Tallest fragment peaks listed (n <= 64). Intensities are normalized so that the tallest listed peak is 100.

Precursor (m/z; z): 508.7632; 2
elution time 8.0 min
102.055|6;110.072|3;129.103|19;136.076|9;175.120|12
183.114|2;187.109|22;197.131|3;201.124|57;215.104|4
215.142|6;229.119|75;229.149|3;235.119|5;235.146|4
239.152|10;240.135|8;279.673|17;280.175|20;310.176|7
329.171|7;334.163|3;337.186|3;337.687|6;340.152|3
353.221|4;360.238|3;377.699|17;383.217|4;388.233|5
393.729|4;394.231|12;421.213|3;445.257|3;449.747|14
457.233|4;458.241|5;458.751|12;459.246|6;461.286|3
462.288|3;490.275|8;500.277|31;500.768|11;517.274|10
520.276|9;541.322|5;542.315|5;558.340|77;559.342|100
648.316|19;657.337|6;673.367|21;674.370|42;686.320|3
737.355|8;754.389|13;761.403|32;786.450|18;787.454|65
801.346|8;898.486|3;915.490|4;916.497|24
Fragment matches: 175.12 [y1], 388.23 [y3], 517.27 [y4], 240.14 [b2], 353.22 [b3], 102.06 [imm. E]
Candidate: [-17.0265]-QKLM[+15.9949]EVNR [0.90]
Elemental formula: C42H73N13O14S
Calculated monoisotopic mass: 1015.5121 Da
Matched intensity: 5%
Bond coverage: 5 of 7
Source protein: histidine kinase (DEACI_2520, A0A8S0X5Q2)
Protein positions: 67-74
Order not fixed by the main ion series: Q1-K2, V6-N7
Likely also present: VEIDPTGKR/2 at m/z 507.79, with 229.12 [b2], 360.24 [y3], 457.23 [b4], 461.29 [y4], 558.34 [y5], 673.37 [y6], 786.45 [y7], 915.49 [y8]

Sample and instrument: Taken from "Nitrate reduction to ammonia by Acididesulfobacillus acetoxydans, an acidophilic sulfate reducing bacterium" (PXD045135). organism=Acididesulfobacillus acetoxydans. The sample: strain: DSM 29876; material: cells; medium: anoxic basal medium with glycerol and yeast extract; time: mid-exponential phase; treatment: nitrate as electron acceptor (20 mM nitrate). Digestion enzyme: trypsin. Instrument: Orbitrap Exploris 480 (fragmentation by HCD).